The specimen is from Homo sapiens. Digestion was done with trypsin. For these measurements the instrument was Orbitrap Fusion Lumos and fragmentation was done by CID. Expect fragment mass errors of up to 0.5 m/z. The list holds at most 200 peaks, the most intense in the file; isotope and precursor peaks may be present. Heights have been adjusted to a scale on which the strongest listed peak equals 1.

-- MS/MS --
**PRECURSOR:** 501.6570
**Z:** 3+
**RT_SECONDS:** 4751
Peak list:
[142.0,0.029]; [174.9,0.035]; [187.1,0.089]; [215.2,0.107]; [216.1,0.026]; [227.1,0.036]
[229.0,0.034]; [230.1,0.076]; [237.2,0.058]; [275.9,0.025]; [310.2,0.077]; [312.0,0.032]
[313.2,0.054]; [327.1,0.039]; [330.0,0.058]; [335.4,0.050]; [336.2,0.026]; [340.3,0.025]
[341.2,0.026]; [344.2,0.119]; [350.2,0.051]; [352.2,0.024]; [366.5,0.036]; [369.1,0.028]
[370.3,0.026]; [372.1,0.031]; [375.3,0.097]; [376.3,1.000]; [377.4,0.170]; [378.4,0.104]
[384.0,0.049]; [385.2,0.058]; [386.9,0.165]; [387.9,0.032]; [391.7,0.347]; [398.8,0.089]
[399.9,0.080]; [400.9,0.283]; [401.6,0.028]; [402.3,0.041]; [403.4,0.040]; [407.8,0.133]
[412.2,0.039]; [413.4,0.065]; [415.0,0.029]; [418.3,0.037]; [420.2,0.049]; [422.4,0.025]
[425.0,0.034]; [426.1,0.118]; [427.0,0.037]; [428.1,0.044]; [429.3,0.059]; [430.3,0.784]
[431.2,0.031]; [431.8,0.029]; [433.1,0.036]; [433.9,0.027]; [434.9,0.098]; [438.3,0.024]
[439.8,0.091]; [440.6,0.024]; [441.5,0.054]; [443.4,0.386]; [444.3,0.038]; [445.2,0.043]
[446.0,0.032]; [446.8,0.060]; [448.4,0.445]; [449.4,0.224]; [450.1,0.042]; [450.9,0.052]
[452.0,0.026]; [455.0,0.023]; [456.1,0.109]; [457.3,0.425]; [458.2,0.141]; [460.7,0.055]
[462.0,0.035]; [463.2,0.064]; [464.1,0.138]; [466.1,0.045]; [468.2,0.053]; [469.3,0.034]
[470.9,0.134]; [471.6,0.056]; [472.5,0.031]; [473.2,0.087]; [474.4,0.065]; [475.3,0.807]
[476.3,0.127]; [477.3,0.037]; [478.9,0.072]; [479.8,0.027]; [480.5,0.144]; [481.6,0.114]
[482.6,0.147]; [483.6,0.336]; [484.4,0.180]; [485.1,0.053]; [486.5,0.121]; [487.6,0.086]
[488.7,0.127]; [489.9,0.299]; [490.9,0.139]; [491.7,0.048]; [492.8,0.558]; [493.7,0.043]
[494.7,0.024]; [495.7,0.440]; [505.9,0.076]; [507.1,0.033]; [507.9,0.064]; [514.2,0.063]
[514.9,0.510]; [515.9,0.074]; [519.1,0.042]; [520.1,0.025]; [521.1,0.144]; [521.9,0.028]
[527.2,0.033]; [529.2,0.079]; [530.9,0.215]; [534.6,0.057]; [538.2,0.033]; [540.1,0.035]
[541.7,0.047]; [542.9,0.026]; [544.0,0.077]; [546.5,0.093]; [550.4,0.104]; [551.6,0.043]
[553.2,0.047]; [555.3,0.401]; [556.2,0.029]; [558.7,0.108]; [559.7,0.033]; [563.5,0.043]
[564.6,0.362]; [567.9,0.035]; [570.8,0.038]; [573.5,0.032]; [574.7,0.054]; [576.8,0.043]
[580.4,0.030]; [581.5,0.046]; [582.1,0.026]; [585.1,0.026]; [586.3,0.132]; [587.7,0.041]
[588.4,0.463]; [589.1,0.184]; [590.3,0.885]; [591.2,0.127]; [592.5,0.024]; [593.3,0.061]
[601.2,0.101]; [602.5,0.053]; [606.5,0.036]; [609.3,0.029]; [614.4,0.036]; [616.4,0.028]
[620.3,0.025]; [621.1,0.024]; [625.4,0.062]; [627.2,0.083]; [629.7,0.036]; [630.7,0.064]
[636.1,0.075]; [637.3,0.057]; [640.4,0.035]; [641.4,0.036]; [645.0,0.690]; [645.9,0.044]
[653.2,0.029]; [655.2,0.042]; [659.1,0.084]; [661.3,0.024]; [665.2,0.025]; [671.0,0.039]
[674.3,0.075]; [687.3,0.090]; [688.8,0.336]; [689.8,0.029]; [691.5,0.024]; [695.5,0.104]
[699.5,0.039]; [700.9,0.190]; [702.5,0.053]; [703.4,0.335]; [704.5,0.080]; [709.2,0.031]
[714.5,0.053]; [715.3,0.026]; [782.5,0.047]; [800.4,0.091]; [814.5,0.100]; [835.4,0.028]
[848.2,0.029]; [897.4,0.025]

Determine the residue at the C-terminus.
Lysine (K).

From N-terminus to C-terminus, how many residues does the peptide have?
Number of residues: 9.

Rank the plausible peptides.
LTLDK[TMT6plex]LDVK[TMT6plex] - 0.99

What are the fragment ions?
187.1 (a2); 215.2 (b2); 376.3 (y1); 377.4 (y1 isotope); 391.7 (b5-H2O++); 400.9 (b5++); 430.3 (y7+++); 443.4 (b4); 444.3 (b4 isotope); 448.4 (b6-H2O++); 457.3 (b6++ or y2-H2O); 475.3 (y2); 476.3 (y2 isotope); 495.7 (precursor-H2O+++); 514.9 (b7++); 530.9 (y5++); 555.3 (b8-H2O++); 564.6 (b8++); 588.4 (y6++); 590.3 (y3); 591.2 (y3 isotope); 645.0 (y7++); 695.5 (y8++); 703.4 (y4); 704.5 (y4 isotope); 800.4 (b5)

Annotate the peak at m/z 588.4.
m/z 588.4 is y6++: the last 6 residues (DKLDVK), charge 2+.